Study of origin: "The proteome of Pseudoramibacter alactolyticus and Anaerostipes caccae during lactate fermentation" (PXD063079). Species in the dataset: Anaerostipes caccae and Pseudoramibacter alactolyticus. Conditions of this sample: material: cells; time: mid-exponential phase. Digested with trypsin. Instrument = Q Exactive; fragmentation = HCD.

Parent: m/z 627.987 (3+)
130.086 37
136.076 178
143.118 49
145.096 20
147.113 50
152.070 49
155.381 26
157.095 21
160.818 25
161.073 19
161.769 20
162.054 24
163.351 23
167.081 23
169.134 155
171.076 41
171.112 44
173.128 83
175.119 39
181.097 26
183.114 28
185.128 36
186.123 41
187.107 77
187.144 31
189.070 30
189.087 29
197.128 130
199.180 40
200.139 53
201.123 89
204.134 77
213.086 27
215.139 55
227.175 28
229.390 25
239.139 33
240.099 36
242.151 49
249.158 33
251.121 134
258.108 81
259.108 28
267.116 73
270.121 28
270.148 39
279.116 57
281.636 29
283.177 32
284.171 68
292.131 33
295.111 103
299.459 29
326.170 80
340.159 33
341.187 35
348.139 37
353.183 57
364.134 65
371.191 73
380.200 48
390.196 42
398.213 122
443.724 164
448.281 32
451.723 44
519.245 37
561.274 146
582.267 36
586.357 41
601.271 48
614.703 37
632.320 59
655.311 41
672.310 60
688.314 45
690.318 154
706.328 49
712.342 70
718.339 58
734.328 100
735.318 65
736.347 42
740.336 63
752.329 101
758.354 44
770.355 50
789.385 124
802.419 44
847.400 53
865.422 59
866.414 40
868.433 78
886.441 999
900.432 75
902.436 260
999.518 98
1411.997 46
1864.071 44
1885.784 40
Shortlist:
1. M[Oxidation]FSISSTIIPVEYGGHK [0.99]
Mods: oxidation on M1
Monoisotopic mass: 1880.9342 Da
Share of listed intensity explained: 52%
Bonds covered: 11 of 16
Protein's organism: Pseudoramibacter alactolyticus
Measured neutral mass: 1880.939 Da
Stretches of unproven order: M1-F2, S3-S5, S6-I8
Ions assigned: 147.11 (y1) | 284.17 (y2) | 341.19 (y3) | 398.21 (y4) | 561.27 (y5) | 690.32 (y6) | 789.39 (y7) | 886.44 (y8) | 443.72 (y8++) | 999.52 (y9) | 295.11 (b2) | 582.27 (b5) | 868.43 (b16++) | 130.09 (y1-NH3) | 672.31 (y6-H2O) | 364.13 (b3-H2O) | 752.33 (b7-H2O) | 865.42 (b8-H2O) | 267.12 (a2) | 169.13 (internal PV-CO) | 171.08 (internal ST-H2O) | 173.13 (internal SI-CO) | 183.11 (internal SI-H2O) | 187.14 (internal TI-CO) | 189.09 (internal ST) | 197.13 (internal PV) | 199.18 (internal II-CO) | 201.12 (internal SI) | 215.14 (internal TI) | 227.18 (internal II) | 326.17 (internal PVE) | 136.08 (Imm-Y)